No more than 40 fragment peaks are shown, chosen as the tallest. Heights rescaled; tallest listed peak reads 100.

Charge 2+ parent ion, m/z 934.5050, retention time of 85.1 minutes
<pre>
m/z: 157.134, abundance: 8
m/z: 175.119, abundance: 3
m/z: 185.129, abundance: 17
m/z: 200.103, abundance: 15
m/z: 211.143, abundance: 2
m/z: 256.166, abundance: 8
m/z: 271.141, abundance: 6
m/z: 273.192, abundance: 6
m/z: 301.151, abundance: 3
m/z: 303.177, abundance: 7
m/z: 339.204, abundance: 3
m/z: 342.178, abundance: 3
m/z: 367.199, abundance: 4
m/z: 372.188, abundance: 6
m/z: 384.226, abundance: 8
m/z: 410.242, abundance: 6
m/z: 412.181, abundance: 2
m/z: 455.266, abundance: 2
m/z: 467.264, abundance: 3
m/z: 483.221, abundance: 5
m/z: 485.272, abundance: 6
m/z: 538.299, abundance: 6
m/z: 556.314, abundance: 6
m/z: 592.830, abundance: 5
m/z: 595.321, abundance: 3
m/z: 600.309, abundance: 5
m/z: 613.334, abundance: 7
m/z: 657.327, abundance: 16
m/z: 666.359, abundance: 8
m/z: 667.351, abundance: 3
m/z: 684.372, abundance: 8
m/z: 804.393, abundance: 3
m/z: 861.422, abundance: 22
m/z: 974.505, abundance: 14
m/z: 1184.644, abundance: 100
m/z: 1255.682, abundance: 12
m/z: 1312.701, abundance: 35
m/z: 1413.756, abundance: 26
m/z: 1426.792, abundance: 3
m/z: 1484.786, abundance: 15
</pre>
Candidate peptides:
- ALAQATGAPILGFGPAEAGR	99%
Calculated monoisotopic mass: 1866.9952 Da; Bonds covered: 14 of 19; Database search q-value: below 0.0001; Order not fixed by the main ion series: A1-L2, P9-I10, P15-E17, A18-G19
What each peak is:
ion	m/z
a_2+	157.134
y_1+	175.119
b_2+	185.129
int(AQ)	200.103
int(PI)	211.143
b_3+	256.166
int(AQA)	271.141
int(QAT)	301.151
y_3+	303.177
int(GAPI)	339.204
b_4-NH3+	367.199
int(AQAT)	372.188
b_4+	384.226
b_5+	455.266
b_6-H2O+	538.299
b_6+	556.314
y_12++	592.830
b_7-H2O+	595.321
y_6+	600.309
b_7+	613.334
y_7+	657.327
b_8-H2O+	666.359
b_8-NH3+	667.351
b_8+	684.372
y_8+	804.393
y_9+	861.422
y_10+	974.505
y_12+	1184.644
y_13+	1255.682
y_14+	1312.701
y_15+	1413.756
y_16+	1484.786

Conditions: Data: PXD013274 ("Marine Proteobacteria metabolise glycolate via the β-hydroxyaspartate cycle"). The sample derives from Paracoccus denitrificans PD1222. The sample: strain: PD1222; material: cells; time: mid-exponential phase; extract: SDS lysate, tryptic peptides (SP3). Protease for the digest: trypsin. Instrument used: Q Exactive.